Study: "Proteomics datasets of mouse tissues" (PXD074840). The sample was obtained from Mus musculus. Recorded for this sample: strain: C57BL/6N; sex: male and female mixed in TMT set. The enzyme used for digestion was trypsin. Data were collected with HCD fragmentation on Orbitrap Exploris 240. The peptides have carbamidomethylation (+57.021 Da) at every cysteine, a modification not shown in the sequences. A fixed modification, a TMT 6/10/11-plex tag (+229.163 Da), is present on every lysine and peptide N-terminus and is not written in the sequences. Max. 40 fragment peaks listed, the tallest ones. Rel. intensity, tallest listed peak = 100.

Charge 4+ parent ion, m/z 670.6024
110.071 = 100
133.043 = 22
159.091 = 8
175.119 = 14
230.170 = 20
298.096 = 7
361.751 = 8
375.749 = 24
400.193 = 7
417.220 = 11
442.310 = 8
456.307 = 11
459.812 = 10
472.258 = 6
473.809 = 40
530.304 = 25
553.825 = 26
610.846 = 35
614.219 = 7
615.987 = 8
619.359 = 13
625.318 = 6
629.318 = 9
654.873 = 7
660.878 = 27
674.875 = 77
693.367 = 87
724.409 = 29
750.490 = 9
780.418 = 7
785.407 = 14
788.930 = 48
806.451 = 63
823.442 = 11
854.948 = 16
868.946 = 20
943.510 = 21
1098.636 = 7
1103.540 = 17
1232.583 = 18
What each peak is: 175.119 -> y1; 417.220 -> y3; 530.304 -> y4; 693.367 -> y5; 806.451 -> y6; 943.510 -> y7; 472.258 -> y7^2; 1103.540 -> y8; 1232.583 -> y9; 750.490 -> b2; 375.749 -> b2^2; 473.809 -> b4^2; 553.825 -> b5^2; 610.846 -> b6^2; 674.875 -> b7^2; 724.409 -> b8^2; 788.930 -> b9^2; 868.946 -> b10^2; 625.318 -> b11^3; 400.193 -> y3-NH3; 780.418 -> b9-NH3^2; 298.096 -> internal CH; 110.071 -> immonium H; 133.043 -> immonium C(cam); 230.170 -> intact tag
Leading candidate: YKPVCNQVECHLYLNQR [99%]
Theoretical neutral mass: 2678.3827 Da
Error: -0.8 ppm
Bond coverage: 13 of 16
Measured neutral mass: 2678.380 Da
Residues whose order the peaks leave open: Y1-K2, P3-V4, N15-Q16